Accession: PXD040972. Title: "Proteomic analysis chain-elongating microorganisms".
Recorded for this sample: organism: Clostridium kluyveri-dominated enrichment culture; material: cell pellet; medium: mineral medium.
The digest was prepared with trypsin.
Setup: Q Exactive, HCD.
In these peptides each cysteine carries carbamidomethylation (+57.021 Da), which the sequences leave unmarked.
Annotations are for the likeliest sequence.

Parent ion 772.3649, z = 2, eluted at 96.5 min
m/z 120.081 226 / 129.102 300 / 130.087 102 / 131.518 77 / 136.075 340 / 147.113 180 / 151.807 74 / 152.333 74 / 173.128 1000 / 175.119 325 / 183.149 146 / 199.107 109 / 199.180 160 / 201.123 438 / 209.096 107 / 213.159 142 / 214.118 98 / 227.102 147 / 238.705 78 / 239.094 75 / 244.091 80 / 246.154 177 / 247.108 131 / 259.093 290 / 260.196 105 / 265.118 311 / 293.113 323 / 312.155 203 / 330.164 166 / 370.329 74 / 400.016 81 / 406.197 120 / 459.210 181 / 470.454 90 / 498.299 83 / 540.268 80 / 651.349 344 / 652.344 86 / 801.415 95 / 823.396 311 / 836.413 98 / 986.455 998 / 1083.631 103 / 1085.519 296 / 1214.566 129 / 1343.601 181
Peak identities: 175.119 = y1 +R | 246.154 = y2 +A | 651.349 = y5 +LYE | 823.396 = y7 +GD | 986.455 = y8 +Y | 1085.519 = y9 +V | 1214.566 = y10 +E | 1343.601 = y11 +E | 201.123 = b2 +SL | 330.164 = b3 +E | 459.210 = b4 +E | 312.155 = b3-H2O | 540.268 = b5-H2O | 173.128 = a2 | 259.093 = internal-EE | 265.118 = internal-YE-CO | 293.113 = internal-YE | 406.197 = internal-LYE | 136.075 = imm. Y
Proposed sequence: SLEEVYGDLYEAR, 0.99
Modified residues: none | Formula: C68H102N16O25 | Intensity explained: 67% | Observed mass: 1542.715 Da | Order not shown by the fragments: S1-L2, G7-D8, L9-E11